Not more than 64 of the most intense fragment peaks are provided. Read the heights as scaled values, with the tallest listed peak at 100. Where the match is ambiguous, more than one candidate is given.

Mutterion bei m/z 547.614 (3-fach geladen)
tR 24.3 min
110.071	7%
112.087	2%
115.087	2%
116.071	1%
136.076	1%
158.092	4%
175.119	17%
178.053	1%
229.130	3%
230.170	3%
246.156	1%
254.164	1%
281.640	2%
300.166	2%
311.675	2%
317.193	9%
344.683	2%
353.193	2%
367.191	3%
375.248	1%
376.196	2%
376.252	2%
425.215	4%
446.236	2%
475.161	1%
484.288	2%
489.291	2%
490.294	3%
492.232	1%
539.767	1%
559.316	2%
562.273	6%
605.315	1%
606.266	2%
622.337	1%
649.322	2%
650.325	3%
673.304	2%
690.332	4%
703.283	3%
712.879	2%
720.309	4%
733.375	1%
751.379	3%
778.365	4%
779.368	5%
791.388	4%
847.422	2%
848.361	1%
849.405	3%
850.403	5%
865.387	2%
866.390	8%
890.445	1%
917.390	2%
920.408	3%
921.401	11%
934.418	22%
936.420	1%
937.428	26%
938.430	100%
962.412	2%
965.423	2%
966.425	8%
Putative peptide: ESHRLQVTQHSYR (confidence 99%)
PTMs: none; Chemical formula: C69H109N25O22; Matched intensity: 20%; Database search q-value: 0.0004; Protein: Phosphatidylinositol 4,5-bisphosphate 5-phosphatase A (Inpp5j, P59644); Taxon: Mus musculus; Precursor neutral mass: 1639.820 Da
Interpreted peaks: imm H 110.07, imm R-NH3 112.09, imm Y 136.08, y1-NH3 158.09, y1 175.12, y4^2 281.64, b6-H2O^2 367.19, b6^2 376.20, y3 425.22, b4-H2O 492.23, y4 562.27, b5-H2O 605.32, y5-NH3 673.30, y5 690.33, y11^2 712.88, b6-H2O 733.38, b6 751.38, y7 890.45

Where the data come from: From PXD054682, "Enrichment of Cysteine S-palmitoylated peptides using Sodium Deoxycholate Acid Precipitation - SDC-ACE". The study covers Acyrthosiphon pisum and Mus musculus. Recorded for this sample: material: tissue membrane protein fraction (pooled TMT mix of six tissues); tmt channels: kidney, heart, brain, liver, brown adipose tissue, white adipose tissue (2 replicates each), tissue mixture; extract: SDC-ACE enriched de-palmitoylated peptides; method: TMTpro labelling, high pH RP fractionation, Orbitrap Exploris 480, HCD; fraction: high pH fraction 05. Protein digestion was performed with trypsin. Fragmentation method: HCD.